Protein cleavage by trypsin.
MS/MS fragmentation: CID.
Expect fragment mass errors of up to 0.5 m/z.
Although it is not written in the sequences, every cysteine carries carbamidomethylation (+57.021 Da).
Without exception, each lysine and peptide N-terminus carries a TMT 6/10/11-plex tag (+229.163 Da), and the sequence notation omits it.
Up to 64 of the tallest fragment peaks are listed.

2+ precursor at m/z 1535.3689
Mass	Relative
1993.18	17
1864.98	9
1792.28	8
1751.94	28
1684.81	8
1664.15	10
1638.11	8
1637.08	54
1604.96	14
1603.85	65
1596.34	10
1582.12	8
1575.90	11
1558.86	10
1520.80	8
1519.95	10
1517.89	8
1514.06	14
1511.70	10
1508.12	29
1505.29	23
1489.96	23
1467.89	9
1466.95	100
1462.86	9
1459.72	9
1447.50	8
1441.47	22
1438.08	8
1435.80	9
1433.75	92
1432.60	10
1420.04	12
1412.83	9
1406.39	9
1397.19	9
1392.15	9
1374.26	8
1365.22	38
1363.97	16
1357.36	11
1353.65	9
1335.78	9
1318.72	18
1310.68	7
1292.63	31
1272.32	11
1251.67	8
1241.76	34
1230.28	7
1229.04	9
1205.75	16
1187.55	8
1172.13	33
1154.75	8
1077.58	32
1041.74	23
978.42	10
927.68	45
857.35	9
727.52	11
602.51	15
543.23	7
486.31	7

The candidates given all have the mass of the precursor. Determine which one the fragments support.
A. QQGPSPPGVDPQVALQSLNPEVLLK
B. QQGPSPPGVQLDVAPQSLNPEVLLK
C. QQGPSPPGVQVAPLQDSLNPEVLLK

Option B.

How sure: 99%
Fragment annotation: [(486.31, "b2"), (543.23, "b3"), (602.51, "y3"), (727.52, "b5"), (927.68, "y6"), (978.42, "b8"), (1041.74, "y7"), (1077.58, "b9"), (1154.75, "y8"), (1172.13, "y20 2+"), (1187.55, "b10-H2O"), (1205.75, "b10"), (1241.76, "y9"), (1292.63, "y23 2+"), (1318.72, "b11"), (1433.75, "b12"), (1466.95, "y11"), (1467.89, "y11 isotope"), (1519.95, "y12-H2O"), (1520.80, "y12-H2O isotope"), (1575.90, "a14"), (1603.85, "b14"), (1604.96, "b14 isotope"), (1637.08, "y13"), (1638.11, "y13 isotope"), (1751.94, "y14"), (1864.98, "y15"), (1993.18, "y16")]